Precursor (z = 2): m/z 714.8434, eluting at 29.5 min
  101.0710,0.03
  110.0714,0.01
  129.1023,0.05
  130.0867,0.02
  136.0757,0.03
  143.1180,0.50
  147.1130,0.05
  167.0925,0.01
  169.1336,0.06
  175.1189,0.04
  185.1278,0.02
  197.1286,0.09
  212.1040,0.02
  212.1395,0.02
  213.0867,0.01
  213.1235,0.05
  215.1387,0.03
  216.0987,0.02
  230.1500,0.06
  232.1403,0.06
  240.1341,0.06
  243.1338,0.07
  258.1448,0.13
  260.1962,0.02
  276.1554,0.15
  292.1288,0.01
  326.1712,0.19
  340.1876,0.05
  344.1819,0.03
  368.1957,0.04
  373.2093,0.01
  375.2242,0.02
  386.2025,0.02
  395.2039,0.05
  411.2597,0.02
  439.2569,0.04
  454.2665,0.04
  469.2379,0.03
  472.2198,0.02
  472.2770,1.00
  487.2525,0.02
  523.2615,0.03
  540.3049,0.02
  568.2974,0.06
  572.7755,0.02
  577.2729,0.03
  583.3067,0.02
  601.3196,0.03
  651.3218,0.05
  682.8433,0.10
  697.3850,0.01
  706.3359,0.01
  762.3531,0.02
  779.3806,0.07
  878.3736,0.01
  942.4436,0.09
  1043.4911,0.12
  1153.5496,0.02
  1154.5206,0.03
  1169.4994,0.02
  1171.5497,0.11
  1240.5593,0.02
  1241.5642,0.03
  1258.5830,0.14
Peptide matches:
1. [+57.0215]-ISQTYQQQYGR (confidence 0.75)
2. anything else (confidence 0.25)
Observed mass: 1427.672 Da
Labelled peaks: y1 = 175.1189 | y2 = 232.1403 | y3 = 395.2039 | y4 = 523.2615 | y5 = 651.3218 | y6 = 779.3806 | y7 = 942.4436 | y8 = 1043.4911 | y9 = 1171.5497 | y10 = 1258.5830 | b2 = 258.1448 | b3 = 386.2025 | b4 = 487.2525 | y6-NH3 = 762.3531 | y9-H2O = 1153.5496 | y9-NH3 = 1154.5206 | y9-H2O++ = 577.2729 | y10-NH3 = 1241.5642 | b2-H2O = 240.1341 | b3-H2O = 368.1957 | b4-H2O = 469.2379 | a1 = 143.1180 | a2 = 230.1500 | p-NH3++ = 706.3359 | int(SQ) = 216.0987 | int(YQ) = 292.1288 | Q immonium = 101.0710 | Y immonium = 136.0757

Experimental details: Organisms in this study: Homo sapiens and Mus musculus. The sample: material: pancreatic islets. The digest was prepared with trypsin. MS instrument: Q Exactive | fragmentation: HCD.